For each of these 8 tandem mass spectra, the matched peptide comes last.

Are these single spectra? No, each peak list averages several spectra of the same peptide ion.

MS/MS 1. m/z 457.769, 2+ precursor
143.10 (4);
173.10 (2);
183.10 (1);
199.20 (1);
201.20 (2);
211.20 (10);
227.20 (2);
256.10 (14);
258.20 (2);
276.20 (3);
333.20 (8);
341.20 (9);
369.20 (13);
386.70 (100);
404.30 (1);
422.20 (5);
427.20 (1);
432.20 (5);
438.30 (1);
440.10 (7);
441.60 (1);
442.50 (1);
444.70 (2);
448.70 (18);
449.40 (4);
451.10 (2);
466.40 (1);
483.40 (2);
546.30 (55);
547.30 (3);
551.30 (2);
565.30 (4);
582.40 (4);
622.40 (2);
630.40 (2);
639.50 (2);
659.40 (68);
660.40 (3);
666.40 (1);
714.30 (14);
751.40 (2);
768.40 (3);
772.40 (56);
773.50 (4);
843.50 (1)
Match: AALINVGEK - 99%
Molecular formula: C40H71N11O13 | From protein: Probable electron transfer flavoprotein subunit beta (SPAC1805.02c, Q9UTH2) | Protein positions: 88-96 | Organism: Schizosaccharomyces pombe | Residues whose order the peaks leave open: none
What each peak is:
143.10 (4) [b2];
173.10 (2) [none];
183.10 (1) [none];
199.20 (1) [none];
201.20 (2) [none];
211.20 (10) [none];
227.20 (2) [none];
256.10 (14) [b3];
258.20 (2) [none];
276.20 (3) [y2];
333.20 (8) [y3];
341.20 (9) [a4];
369.20 (13) [b4];
386.70 (100) [y7++];
404.30 (1) [none];
422.20 (5) [y8++];
427.20 (1) [none];
432.20 (5) [y4];
438.30 (1) [none];
440.10 (7) [none];
441.60 (1) [none];
442.50 (1) [none];
444.70 (2) [none];
448.70 (18) [prec-H2O++];
449.40 (4) [none];
451.10 (2) [none];
466.40 (1) [none];
483.40 (2) [b5];
546.30 (55) [y5];
547.30 (3) [y5 iso1];
551.30 (2) [none];
565.30 (4) [b6-NH3];
582.40 (4) [b6];
622.40 (2) [b7-NH3];
630.40 (2) [none];
639.50 (2) [b7];
659.40 (68) [y6];
660.40 (3) [y6 iso1];
666.40 (1) [none];
714.30 (14) [none];
751.40 (2) [b8-NH3];
768.40 (3) [b8];
772.40 (56) [y7];
773.50 (4) [y7 iso1];
843.50 (1) [none]

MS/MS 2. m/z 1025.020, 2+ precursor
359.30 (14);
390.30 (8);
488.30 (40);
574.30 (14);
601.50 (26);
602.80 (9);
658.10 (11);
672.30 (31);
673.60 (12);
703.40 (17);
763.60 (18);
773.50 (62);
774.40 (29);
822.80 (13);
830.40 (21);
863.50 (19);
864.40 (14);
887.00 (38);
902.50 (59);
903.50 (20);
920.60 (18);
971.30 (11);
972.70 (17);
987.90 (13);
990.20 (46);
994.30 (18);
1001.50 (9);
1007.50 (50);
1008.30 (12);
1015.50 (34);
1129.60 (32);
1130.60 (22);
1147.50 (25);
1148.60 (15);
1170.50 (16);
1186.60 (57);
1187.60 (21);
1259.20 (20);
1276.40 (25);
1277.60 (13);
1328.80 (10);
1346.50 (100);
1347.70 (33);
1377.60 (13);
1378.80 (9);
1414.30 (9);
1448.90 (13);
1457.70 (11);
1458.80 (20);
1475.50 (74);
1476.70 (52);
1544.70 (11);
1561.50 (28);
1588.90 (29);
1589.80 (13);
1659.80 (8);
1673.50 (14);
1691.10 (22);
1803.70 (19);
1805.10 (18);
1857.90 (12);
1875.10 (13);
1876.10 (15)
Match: FELALEC[Carbamidomethyl]GNLETALELAR - 99%
Molecular formula: C89H145N23O30S | From protein: Putative coatomer subunit alpha (SPBPJ4664.04, Q96WV5) | Protein positions: 656-673 | Organism: Schizosaccharomyces pombe | Residues whose order the peaks leave open: F1-E2
What each peak is:
359.30 (14) [y3];
390.30 (8) [b3];
488.30 (40) [y4];
574.30 (14) [b5];
601.50 (26) [y5];
602.80 (9) [none];
658.10 (11) [none];
672.30 (31) [y6];
673.60 (12) [none];
703.40 (17) [b6];
763.60 (18) [none];
773.50 (62) [y7];
774.40 (29) [y7 iso1];
822.80 (13) [none];
830.40 (21) [y15++];
863.50 (19) [b7];
864.40 (14) [none];
887.00 (38) [y16++];
902.50 (59) [y8];
903.50 (20) [y8 iso1];
920.60 (18) [b8];
971.30 (11) [none];
972.70 (17) [none];
987.90 (13) [none];
990.20 (46) [none];
994.30 (18) [none];
1001.50 (9) [none];
1007.50 (50) [none];
1008.30 (12) [none];
1015.50 (34) [y9];
1129.60 (32) [y10];
1130.60 (22) [y10 iso1];
1147.50 (25) [b10];
1148.60 (15) [b10 iso1];
1170.50 (16) [none];
1186.60 (57) [y11];
1187.60 (21) [y11 iso1];
1259.20 (20) [none];
1276.40 (25) [b11];
1277.60 (13) [b11 iso1];
1328.80 (10) [none];
1346.50 (100) [y12];
1347.70 (33) [y12 iso1];
1377.60 (13) [b12];
1378.80 (9) [none];
1414.30 (9) [none];
1448.90 (13) [none];
1457.70 (11) [y13-H2O];
1458.80 (20) [none];
1475.50 (74) [y13];
1476.70 (52) [y13 iso1];
1544.70 (11) [b14-NH3];
1561.50 (28) [b14];
1588.90 (29) [y14];
1589.80 (13) [y14 iso1];
1659.80 (8) [y15];
1673.50 (14) [none];
1691.10 (22) [none];
1803.70 (19) [b16];
1805.10 (18) [none];
1857.90 (12) [b17-NH3];
1875.10 (13) [b17];
1876.10 (15) [b17 iso1]

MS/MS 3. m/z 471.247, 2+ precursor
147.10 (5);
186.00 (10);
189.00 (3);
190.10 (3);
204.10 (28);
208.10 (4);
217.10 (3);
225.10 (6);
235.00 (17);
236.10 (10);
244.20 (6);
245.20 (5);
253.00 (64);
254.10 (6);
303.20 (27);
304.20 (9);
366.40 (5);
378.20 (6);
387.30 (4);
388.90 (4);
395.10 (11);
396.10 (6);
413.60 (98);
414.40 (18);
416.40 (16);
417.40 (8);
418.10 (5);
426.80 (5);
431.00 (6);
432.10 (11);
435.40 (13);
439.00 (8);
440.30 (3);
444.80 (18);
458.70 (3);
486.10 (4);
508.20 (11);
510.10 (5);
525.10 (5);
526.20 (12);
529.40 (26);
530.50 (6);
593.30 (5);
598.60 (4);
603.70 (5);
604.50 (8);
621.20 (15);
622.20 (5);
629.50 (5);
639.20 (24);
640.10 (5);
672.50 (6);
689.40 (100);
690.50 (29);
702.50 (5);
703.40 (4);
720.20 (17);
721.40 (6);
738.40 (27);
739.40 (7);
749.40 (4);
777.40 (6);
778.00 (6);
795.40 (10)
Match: DHC[Carbamidomethyl]IIVGK - 99%
Molecular formula: C40H68N12O12S | From protein: rRNA 2'-O-methyltransferase fibrillarin (fib1, P35551) | Protein positions: 293-300 | Organism: Schizosaccharomyces pombe | Residues whose order the peaks leave open: none
What each peak is:
147.10 (5) [y1];
186.00 (10) [none];
189.00 (3) [none];
190.10 (3) [none];
204.10 (28) [y2];
208.10 (4) [none];
217.10 (3) [none];
225.10 (6) [a2];
235.00 (17) [b2-H2O];
236.10 (10) [none];
244.20 (6) [none];
245.20 (5) [none];
253.00 (64) [b2];
254.10 (6) [none];
303.20 (27) [y3];
304.20 (9) [none];
366.40 (5) [none];
378.20 (6) [none];
387.30 (4) [none];
388.90 (4) [none];
395.10 (11) [b3-H2O];
396.10 (6) [none];
413.60 (98) [y7++];
414.40 (18) [none];
416.40 (16) [y4];
417.40 (8) [none];
418.10 (5) [none];
426.80 (5) [none];
431.00 (6) [none];
432.10 (11) [none];
435.40 (13) [none];
439.00 (8) [none];
440.30 (3) [none];
444.80 (18) [none];
458.70 (3) [none];
486.10 (4) [none];
508.20 (11) [b4-H2O];
510.10 (5) [none];
525.10 (5) [none];
526.20 (12) [b4];
529.40 (26) [y5];
530.50 (6) [y5 iso1];
593.30 (5) [none];
598.60 (4) [none];
603.70 (5) [none];
604.50 (8) [none];
621.20 (15) [b5-H2O];
622.20 (5) [b5-H2O iso1];
629.50 (5) [none];
639.20 (24) [b5];
640.10 (5) [b5 iso1];
672.50 (6) [none];
689.40 (100) [y6];
690.50 (29) [y6 iso1];
702.50 (5) [none];
703.40 (4) [none];
720.20 (17) [none];
721.40 (6) [none];
738.40 (27) [b6];
739.40 (7) [b6 iso1];
749.40 (4) [none];
777.40 (6) [b7-H2O];
778.00 (6) [none];
795.40 (10) [b7]

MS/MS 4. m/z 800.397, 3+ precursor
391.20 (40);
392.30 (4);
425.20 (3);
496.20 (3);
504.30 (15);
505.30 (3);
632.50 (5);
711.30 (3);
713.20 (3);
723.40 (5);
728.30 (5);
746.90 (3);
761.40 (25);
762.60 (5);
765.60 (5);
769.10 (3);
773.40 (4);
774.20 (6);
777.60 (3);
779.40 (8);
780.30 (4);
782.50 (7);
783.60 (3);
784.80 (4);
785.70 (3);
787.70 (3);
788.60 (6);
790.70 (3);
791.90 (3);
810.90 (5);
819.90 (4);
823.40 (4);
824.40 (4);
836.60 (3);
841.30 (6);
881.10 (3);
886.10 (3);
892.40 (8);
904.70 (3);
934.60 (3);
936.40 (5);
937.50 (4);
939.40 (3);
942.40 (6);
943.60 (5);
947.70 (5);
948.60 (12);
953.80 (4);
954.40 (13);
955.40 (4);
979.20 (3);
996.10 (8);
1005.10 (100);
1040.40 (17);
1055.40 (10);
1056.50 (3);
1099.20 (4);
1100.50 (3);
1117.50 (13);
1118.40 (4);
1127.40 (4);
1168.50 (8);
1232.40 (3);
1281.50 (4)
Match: ENQAADVLLYDYGSVEQIPFK - 99%
Molecular formula: C109H163N25O36 | From protein: Staphylococcal nuclease domain-containing protein 1 (snd1, Q9Y7U7) | Protein positions: 723-743 | Organism: Schizosaccharomyces pombe | Residues whose order the peaks leave open: E1-D6, D11-V15, E16-Q17, P19-K21
What each peak is:
391.20 (40) [y3];
392.30 (4) [y3 iso1];
425.20 (3) [b4-H2O];
496.20 (3) [b5-H2O];
504.30 (15) [y4];
505.30 (3) [y4 iso1];
632.50 (5) [none];
711.30 (3) [b7-NH3];
713.20 (3) [none];
723.40 (5) [y12++];
728.30 (5) [b7];
746.90 (3) [none];
761.40 (25) [y6];
762.60 (5) [y6 iso1];
765.60 (5) [none];
769.10 (3) [none];
773.40 (4) [none];
774.20 (6) [none];
777.60 (3) [none];
779.40 (8) [none];
780.30 (4) [none];
782.50 (7) [none];
783.60 (3) [none];
784.80 (4) [none];
785.70 (3) [none];
787.70 (3) [none];
788.60 (6) [none];
790.70 (3) [none];
791.90 (3) [none];
810.90 (5) [none];
819.90 (4) [b15++];
823.40 (4) [b8-H2O];
824.40 (4) [none];
836.60 (3) [y14++];
841.30 (6) [b8];
881.10 (3) [none];
886.10 (3) [y15++];
892.40 (8) [none];
904.70 (3) [none];
934.60 (3) [none];
936.40 (5) [none];
937.50 (4) [none];
939.40 (3) [none];
942.40 (6) [none];
943.60 (5) [none];
947.70 (5) [none];
948.60 (12) [b17++];
953.80 (4) [none];
954.40 (13) [b9];
955.40 (4) [b9 iso1];
979.20 (3) [none];
996.10 (8) [b18-H2O++];
1005.10 (100) [b18++];
1040.40 (17) [none];
1055.40 (10) [none];
1056.50 (3) [none];
1099.20 (4) [none];
1100.50 (3) [none];
1117.50 (13) [b10];
1118.40 (4) [b10 iso1];
1127.40 (4) [none];
1168.50 (8) [none];
1232.40 (3) [none];
1281.50 (4) [none]

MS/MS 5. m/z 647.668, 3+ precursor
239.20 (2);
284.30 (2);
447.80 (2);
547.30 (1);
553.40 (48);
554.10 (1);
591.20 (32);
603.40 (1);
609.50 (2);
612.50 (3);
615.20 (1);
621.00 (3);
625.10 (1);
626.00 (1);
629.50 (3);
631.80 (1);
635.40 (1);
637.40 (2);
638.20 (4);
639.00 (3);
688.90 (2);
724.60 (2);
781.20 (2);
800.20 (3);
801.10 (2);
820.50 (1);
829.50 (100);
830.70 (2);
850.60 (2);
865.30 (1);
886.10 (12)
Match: AVIPIAAM[Oxidation]YTPLHENER - 90%
Molecular formula: C86H137N23O26S | From protein: Protein transport protein sec23-2 (sec232, O94672) | Protein positions: 29-45 | Organism: Schizosaccharomyces pombe | Residues whose order the peaks leave open: A1-V2, P4-T10, P11-L12, H13-R17
What each peak is:
239.20 (2) [none];
284.30 (2) [b3];
447.80 (2) [y7++];
547.30 (1) [none];
553.40 (48) [y14+++];
554.10 (1) [none];
591.20 (32) [y15+++];
603.40 (1) [none];
609.50 (2) [none];
612.50 (3) [none];
615.20 (1) [none];
621.00 (3) [none];
625.10 (1) [none];
626.00 (1) [none];
629.50 (3) [b12++];
631.80 (1) [none];
635.40 (1) [none];
637.40 (2) [none];
638.20 (4) [none];
639.00 (3) [none];
688.90 (2) [none];
724.60 (2) [none];
781.20 (2) [none];
800.20 (3) [none];
801.10 (2) [none];
820.50 (1) [none];
829.50 (100) [y14++];
830.70 (2) [none];
850.60 (2) [none];
865.30 (1) [none];
886.10 (12) [y15++]

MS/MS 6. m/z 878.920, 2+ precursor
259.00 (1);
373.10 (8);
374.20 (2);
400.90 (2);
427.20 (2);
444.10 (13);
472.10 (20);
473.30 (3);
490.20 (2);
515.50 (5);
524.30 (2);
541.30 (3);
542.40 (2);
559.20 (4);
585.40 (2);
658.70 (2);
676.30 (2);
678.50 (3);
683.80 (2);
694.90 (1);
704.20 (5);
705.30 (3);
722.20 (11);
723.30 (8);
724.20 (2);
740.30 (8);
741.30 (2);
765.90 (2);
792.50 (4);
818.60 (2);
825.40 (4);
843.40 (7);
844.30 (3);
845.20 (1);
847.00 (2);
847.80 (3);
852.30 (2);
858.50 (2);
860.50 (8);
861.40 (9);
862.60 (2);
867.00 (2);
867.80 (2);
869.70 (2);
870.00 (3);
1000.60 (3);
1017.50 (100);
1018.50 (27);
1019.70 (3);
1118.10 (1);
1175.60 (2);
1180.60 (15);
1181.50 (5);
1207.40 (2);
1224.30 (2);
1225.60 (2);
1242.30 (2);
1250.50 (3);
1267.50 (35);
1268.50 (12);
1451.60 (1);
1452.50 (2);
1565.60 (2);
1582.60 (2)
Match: EM[Oxidation]NVSYPQNYNLLR - 99%
Molecular formula: C76H117N21O25S | From protein: cAMP-dependent protein kinase regulatory subunit (cgs1, P36600) | Protein positions: 88-101 | Organism: Schizosaccharomyces pombe | Residues whose order the peaks leave open: E1-V4, P7-Q8, N11-R14
What each peak is:
259.00 (1) [none];
373.10 (8) [b3-H2O];
374.20 (2) [none];
400.90 (2) [none];
427.20 (2) [none];
444.10 (13) [none];
472.10 (20) [b4-H2O];
473.30 (3) [none];
490.20 (2) [b4];
515.50 (5) [y4];
524.30 (2) [none];
541.30 (3) [none];
542.40 (2) [none];
559.20 (4) [b5-H2O];
585.40 (2) [none];
658.70 (2) [none];
676.30 (2) [none];
678.50 (3) [y5];
683.80 (2) [none];
694.90 (1) [none];
704.20 (5) [none];
705.30 (3) [none];
722.20 (11) [b6-H2O];
723.30 (8) [none];
724.20 (2) [none];
740.30 (8) [b6];
741.30 (2) [b6 iso1];
765.90 (2) [none];
792.50 (4) [y6];
818.60 (2) [none];
825.40 (4) [none];
843.40 (7) [none];
844.30 (3) [none];
845.20 (1) [none];
847.00 (2) [none];
847.80 (3) [none];
852.30 (2) [none];
858.50 (2) [none];
860.50 (8) [none];
861.40 (9) [none];
862.60 (2) [none];
867.00 (2) [none];
867.80 (2) [none];
869.70 (2) [none];
870.00 (3) [prec-H2O++];
1000.60 (3) [y8-NH3];
1017.50 (100) [y8];
1018.50 (27) [y8 iso1];
1019.70 (3) [none];
1118.10 (1) [none];
1175.60 (2) [none];
1180.60 (15) [y9];
1181.50 (5) [y9 iso1];
1207.40 (2) [none];
1224.30 (2) [none];
1225.60 (2) [b10-NH3];
1242.30 (2) [none];
1250.50 (3) [y10-NH3];
1267.50 (35) [y10];
1268.50 (12) [y10 iso1];
1451.60 (1) [none];
1452.50 (2) [none];
1565.60 (2) [none];
1582.60 (2) [none]

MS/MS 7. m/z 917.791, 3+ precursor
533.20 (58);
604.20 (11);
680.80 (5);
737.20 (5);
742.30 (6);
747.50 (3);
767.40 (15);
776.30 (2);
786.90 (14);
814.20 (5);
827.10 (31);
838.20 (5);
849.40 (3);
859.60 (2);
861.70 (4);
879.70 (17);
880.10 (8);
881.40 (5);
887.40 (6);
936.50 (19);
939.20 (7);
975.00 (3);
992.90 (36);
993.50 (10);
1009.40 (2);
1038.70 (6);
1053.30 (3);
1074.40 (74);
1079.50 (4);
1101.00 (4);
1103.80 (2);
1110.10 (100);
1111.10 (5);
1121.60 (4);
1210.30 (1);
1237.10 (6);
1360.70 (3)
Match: AAGDM[Oxidation]IAESLASQVLVDALLYAPC[Carbamidomethyl]EK - 90%
Molecular formula: C119H195N29O41S2 | From protein: Pumilio homology domain family member 6 (puf6, Q9UU76) | Protein positions: 496-521 | Organism: Schizosaccharomyces pombe | Residues whose order the peaks leave open: A1-V14, L15-V16, D17-A18, P23-K26
What each peak is:
533.20 (58) [y4];
604.20 (11) [y5];
680.80 (5) [b14++];
737.20 (5) [none];
742.30 (6) [none];
747.50 (3) [none];
767.40 (15) [y6];
776.30 (2) [none];
786.90 (14) [b16++];
814.20 (5) [none];
827.10 (31) [none];
838.20 (5) [none];
849.40 (3) [none];
859.60 (2) [none];
861.70 (4) [none];
879.70 (17) [b18++ or y16-H2O++];
880.10 (8) [none];
881.40 (5) [none];
887.40 (6) [none];
936.50 (19) [b19++ or y17-H2O++];
939.20 (7) [none];
975.00 (3) [none];
992.90 (36) [b20++];
993.50 (10) [y8];
1009.40 (2) [none];
1038.70 (6) [none];
1053.30 (3) [none];
1074.40 (74) [b21++];
1079.50 (4) [none];
1101.00 (4) [b22-H2O++];
1103.80 (2) [none];
1110.10 (100) [b22++];
1111.10 (5) [none];
1121.60 (4) [none];
1210.30 (1) [none];
1237.10 (6) [none];
1360.70 (3) [b14]

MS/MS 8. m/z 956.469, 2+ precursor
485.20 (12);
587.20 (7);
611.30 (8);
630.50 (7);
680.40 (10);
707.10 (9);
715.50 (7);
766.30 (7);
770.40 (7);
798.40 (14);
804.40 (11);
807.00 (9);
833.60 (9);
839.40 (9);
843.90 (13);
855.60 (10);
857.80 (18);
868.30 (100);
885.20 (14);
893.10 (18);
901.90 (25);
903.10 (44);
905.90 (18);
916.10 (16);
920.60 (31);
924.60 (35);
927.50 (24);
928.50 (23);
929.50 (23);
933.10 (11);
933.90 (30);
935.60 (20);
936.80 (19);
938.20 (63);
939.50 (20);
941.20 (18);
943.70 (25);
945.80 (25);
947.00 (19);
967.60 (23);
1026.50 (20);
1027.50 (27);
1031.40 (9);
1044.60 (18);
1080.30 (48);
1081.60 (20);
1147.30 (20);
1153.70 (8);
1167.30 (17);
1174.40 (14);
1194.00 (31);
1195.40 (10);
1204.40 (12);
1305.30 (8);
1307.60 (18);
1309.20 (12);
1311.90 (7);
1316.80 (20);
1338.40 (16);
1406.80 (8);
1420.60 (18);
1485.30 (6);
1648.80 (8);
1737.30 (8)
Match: FATGDLNLLVC[Carbamidomethyl]SDLM[Oxidation]AR - 99%
Molecular formula: C81H134N22O27S2 | From protein: ATP-dependent RNA helicase dbp6 (dbp6, Q76PD3) | Protein positions: 483-499 | Organism: Schizosaccharomyces pombe | Residues whose order the peaks leave open: F1-D5, C11-D13, L14-R17
What each peak is:
485.20 (12) [none];
587.20 (7) [b6-H2O];
611.30 (8) [none];
630.50 (7) [none];
680.40 (10) [none];
707.10 (9) [none];
715.50 (7) [none];
766.30 (7) [none];
770.40 (7) [none];
798.40 (14) [none];
804.40 (11) [none];
807.00 (9) [none];
833.60 (9) [none];
839.40 (9) [none];
843.90 (13) [none];
855.60 (10) [none];
857.80 (18) [none];
868.30 (100) [y7];
885.20 (14) [none];
893.10 (18) [none];
901.90 (25) [none];
903.10 (44) [none];
905.90 (18) [none];
916.10 (16) [none];
920.60 (31) [none];
924.60 (35) [none];
927.50 (24) [b9-H2O];
928.50 (23) [none];
929.50 (23) [none];
933.10 (11) [none];
933.90 (30) [none];
935.60 (20) [none];
936.80 (19) [none];
938.20 (63) [none];
939.50 (20) [none];
941.20 (18) [none];
943.70 (25) [none];
945.80 (25) [none];
947.00 (19) [none];
967.60 (23) [y8];
1026.50 (20) [b10-H2O];
1027.50 (27) [b10-NH3];
1031.40 (9) [none];
1044.60 (18) [b10];
1080.30 (48) [y9];
1081.60 (20) [none];
1147.30 (20) [none];
1153.70 (8) [none];
1167.30 (17) [none];
1174.40 (14) [none];
1194.00 (31) [y10];
1195.40 (10) [none];
1204.40 (12) [none];
1305.30 (8) [none];
1307.60 (18) [y11];
1309.20 (12) [none];
1311.90 (7) [none];
1316.80 (20) [none];
1338.40 (16) [none];
1406.80 (8) [b13];
1420.60 (18) [y12];
1485.30 (6) [none];
1648.80 (8) [b15-H2O];
1737.30 (8) [none]

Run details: This one is from Schizosaccharomyces pombe. The method of fragmentation was CID. The fragment scans are low resolution (about ±0.5 m/z).